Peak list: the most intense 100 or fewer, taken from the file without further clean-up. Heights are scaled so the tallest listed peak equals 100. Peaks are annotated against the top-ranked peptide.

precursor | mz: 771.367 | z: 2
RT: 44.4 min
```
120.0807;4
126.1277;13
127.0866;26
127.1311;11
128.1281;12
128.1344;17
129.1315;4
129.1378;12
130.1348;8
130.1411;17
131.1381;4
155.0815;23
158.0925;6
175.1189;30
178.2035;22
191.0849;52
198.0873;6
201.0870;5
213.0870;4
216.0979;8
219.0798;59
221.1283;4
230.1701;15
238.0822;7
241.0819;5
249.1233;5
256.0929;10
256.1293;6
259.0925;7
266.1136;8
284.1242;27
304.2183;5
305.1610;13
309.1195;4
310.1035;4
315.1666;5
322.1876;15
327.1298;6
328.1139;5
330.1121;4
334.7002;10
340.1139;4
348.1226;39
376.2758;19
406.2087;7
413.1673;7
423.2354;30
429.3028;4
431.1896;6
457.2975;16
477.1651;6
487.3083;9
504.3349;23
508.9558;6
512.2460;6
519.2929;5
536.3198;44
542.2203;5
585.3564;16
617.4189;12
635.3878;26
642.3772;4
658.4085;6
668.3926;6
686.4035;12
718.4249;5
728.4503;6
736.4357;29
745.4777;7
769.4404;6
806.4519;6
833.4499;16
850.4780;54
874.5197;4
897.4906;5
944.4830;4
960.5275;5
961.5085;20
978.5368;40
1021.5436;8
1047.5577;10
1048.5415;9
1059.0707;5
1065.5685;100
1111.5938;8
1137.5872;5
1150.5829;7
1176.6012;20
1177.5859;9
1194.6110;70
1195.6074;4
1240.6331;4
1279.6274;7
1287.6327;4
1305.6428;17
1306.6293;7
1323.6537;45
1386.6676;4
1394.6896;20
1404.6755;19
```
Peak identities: 175.1189 is y1; 322.1876 is y2; 423.2354 is y3; 536.3198 is y4; 635.3878 is y5; 736.4357 is y6; 850.4780 is y7; 978.5368 is y8; 1065.5685 is y9; 1194.6110 is y10; 1323.6537 is y11; 1394.6896 is y12; 219.0798 is b2; 348.1226 is b3; 477.1651 is b4; 158.0925 is y1-NH3; 305.1610 is y2-NH3; 406.2087 is y3-NH3; 519.2929 is y4-NH3; 718.4249 is y6-H2O; 833.4499 is y7-NH3; 960.5275 is y8-H2O; 961.5085 is y8-NH3; 1047.5577 is y9-H2O; 1048.5415 is y9-NH3; 1176.6012 is y10-H2O; 1177.5859 is y10-NH3; 1305.6428 is y11-H2O; 1306.6293 is y11-NH3; 155.0815 is b2-CH4SO; 284.1242 is b3-CH4SO; 330.1121 is b3-H2O; 413.1673 is b4-CH4SO; 191.0849 is a2; 198.0873 is internal SQ-H2O; 201.0870 is internal AE; 216.0979 is internal SQ; 221.1283 is internal TF-CO; 241.0819 is internal EE-H2O; 249.1233 is internal TF; 259.0925 is internal EE; 315.1666 is internal NTV; 431.1896 is internal SQNT; 120.0807 is Imm-F; 126.1277 is reporter ion; 127.1311 is reporter ion; 128.1281 is reporter ion; 128.1344 is reporter ion; 129.1315 is reporter ion; 129.1378 is reporter ion; 130.1348 is reporter ion; 130.1411 is reporter ion; 131.1381 is reporter ion; 1195.6074 is y10 M+1
Best hit: M(ox)AEESQNTVLTFR, 99%
Mods: oxidation on M1
Bonds covered: 12 of 12
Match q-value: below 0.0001
Protein: Aldehyde oxidase 3 (Aox3, G3X982)
Location: 225-237
Neutral mass: 1540.719 Da
Order not fixed by the main ion series: none

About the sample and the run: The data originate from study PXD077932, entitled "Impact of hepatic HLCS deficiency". The sample was sourced from Mus musculus. Sample conditions: run type: fraction series; material: liver; genotype: Hlcs floxed; time: 24 h fasted; tmt mix: eGFP-injected control and iCre-injected Hlcs liver knockout; fraction: 15. Digestion of the proteins employed trypsin. Fragmentation by HCD; spectra measured on Orbitrap Fusion Lumos.